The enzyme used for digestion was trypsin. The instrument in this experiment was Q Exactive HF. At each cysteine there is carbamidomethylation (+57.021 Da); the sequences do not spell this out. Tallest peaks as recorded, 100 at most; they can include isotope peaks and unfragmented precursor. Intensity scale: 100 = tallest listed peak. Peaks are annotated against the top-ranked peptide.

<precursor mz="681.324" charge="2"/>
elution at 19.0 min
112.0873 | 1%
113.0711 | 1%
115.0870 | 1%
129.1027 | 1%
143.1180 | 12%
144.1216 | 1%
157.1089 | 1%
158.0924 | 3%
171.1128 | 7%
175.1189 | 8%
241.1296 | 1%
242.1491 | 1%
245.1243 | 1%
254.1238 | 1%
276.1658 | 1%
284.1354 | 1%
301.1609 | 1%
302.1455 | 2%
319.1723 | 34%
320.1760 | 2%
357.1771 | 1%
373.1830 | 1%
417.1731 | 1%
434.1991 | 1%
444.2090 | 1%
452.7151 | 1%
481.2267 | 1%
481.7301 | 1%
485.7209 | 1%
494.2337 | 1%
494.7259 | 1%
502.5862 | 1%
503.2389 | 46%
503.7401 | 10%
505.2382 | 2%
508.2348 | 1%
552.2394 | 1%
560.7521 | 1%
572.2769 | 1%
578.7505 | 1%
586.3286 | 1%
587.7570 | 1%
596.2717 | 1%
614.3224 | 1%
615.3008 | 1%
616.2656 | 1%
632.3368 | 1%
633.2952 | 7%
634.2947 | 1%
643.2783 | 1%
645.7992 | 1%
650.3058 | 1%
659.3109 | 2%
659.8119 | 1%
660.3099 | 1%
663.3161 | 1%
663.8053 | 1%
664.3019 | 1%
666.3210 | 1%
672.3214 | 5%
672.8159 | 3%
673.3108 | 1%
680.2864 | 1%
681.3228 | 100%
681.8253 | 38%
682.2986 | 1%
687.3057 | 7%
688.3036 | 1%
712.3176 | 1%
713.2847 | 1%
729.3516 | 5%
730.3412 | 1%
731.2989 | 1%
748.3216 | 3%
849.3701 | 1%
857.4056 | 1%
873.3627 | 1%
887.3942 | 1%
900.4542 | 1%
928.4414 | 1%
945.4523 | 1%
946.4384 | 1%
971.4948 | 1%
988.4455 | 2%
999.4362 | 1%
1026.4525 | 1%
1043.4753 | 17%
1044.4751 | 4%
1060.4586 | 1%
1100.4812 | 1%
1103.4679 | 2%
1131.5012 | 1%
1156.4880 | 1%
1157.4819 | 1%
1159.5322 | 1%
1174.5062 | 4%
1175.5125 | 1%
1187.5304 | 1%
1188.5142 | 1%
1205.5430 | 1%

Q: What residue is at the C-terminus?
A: Arginine, R.

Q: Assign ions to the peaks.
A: y1 +R (175.1189) | y3 +GS (319.1723) | y4 +D (434.1991) | y5 +A (505.2382) | y6 +Q (633.2952) | y7 +D (748.3216) | y8(2+) +R (452.7151) | y9(2+) +T (503.2389) | y10(2+) +D (560.7521) | y11(2+) +A (596.2717) | y12(2+) +V (645.7992) | b2 +AV (171.1128) | b3 +A (242.1491) | b4 +D (357.1771) | b6 +TR (614.3224) | b7 +D (729.3516) | b8 +Q (857.4056) | b9 +A (928.4414) | b10 +D (1043.4753) | b12 +GS (1187.5304) | y1-H2O (157.1089) | y1-NH3 (158.0924) | y2-NH3 (245.1243) | y3-H2O (301.1609) | y3-NH3 (302.1455) | y4-NH3 (417.1731) | y6-NH3 (616.2656) | y7-NH3 (731.2989) | y8-NH3 (887.3942) | y9-NH3 (988.4455) | y9-H2O(2+) (494.2337) | y9-NH3(2+) (494.7259) | y10-NH3 (1103.4679) | y10-NH3(2+) (552.2394) | y11-NH3 (1174.5062) | y11-NH3(2+) (587.7570) | b10-NH3 (1026.4525) | a2 (143.1180) | a6 (586.3286) | a9 (900.4542) | a12 (1159.5322) | precursor-H2O(2+) (672.3214) | precursor(2+) (681.3228) | int DTR (373.1830) | immonium R-NH3 (112.0873) | a2 isotope (144.1216) | y3 isotope (320.1760) | y9(2+) isotope (503.7401) | y6 isotope (634.2947) | precursor(2+) isotope (681.8253) | b10 isotope (1044.4751) | y11-NH3 isotope (1175.5125)

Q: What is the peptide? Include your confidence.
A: AVADTRDQADGSR, probability 99%

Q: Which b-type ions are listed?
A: b2, b3, b4, b6, b7, b8, b9, b10 and b12.